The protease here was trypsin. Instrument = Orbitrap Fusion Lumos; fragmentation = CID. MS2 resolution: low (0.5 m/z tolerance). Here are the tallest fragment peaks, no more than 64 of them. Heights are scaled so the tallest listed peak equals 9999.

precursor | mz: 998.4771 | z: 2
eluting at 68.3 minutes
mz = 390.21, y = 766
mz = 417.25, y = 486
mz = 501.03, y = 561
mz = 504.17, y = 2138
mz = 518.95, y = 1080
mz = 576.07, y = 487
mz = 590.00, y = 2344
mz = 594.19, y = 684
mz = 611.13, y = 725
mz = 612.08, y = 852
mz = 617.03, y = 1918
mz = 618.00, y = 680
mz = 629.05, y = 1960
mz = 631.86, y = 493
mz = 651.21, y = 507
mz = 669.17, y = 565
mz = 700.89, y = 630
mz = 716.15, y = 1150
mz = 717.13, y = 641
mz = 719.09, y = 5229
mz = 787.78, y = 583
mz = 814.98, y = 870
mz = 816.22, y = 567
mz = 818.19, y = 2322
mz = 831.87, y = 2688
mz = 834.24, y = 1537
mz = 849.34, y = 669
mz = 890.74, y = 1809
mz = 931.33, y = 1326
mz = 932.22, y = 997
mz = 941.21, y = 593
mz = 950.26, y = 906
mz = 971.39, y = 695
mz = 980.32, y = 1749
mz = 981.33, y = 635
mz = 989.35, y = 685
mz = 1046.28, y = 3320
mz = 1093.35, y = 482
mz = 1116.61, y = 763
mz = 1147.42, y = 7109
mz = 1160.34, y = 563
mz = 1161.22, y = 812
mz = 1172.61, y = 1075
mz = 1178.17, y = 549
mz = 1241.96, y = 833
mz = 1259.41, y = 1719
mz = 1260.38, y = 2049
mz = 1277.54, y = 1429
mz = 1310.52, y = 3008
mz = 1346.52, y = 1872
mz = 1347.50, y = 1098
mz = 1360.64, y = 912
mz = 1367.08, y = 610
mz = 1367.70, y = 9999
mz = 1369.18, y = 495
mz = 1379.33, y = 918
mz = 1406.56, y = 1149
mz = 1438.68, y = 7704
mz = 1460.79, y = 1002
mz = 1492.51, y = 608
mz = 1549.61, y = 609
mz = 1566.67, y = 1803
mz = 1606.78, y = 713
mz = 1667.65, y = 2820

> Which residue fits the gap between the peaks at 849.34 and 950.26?
Between the peaks lies a gap of 100.92, matching threonine (T), for which the residue mass is 101.05.

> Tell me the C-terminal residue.
It is lysine (K).

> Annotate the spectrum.
390.21 (y4) | 518.95 (y5) | 590.00 (y6) | 719.09 (y7) | 818.19 (y8) | 931.33 (y9) | 1046.28 (y10) | 1147.42 (y11) | 1310.52 (y12) | 1367.70 (y13) | 1438.68 (y14) | 1566.67 (y15) | 1667.65 (y16) | 834.24 (y16^2) | 890.74 (y17^2) | 629.05 (b6) | 849.34 (b8) | 950.26 (b9) | 1277.54 (b12) | 1406.56 (b13) | 1606.78 (b15) | 501.03 (y5-18) | 1549.61 (y15-17) | 611.13 (b6-18) | 612.08 (b6-17) | 669.17 (b7-17) | 1160.34 (b11-18) | 1259.41 (b12-18) | 1260.38 (b12-17) | 989.35 (parent-18^2) | 932.22 (y9 isotope)

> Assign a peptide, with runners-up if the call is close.
NTLTQAGYTDLVEAEDGAK (prob. 0.99)

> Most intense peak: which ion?
m/z 1367.70 is identified as y13, representing the last 13 residues (GYTDLVEAEDGAK), charge 1+.

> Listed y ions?
y4, y5, y6, y7, y8, y9, y10, y11, y12, y13, y14, y15, y16 and y17.

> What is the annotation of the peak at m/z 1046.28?
What appears at m/z 1046.28 is y10, namely the last 10 residues (DLVEAEDGAK), charge 1+.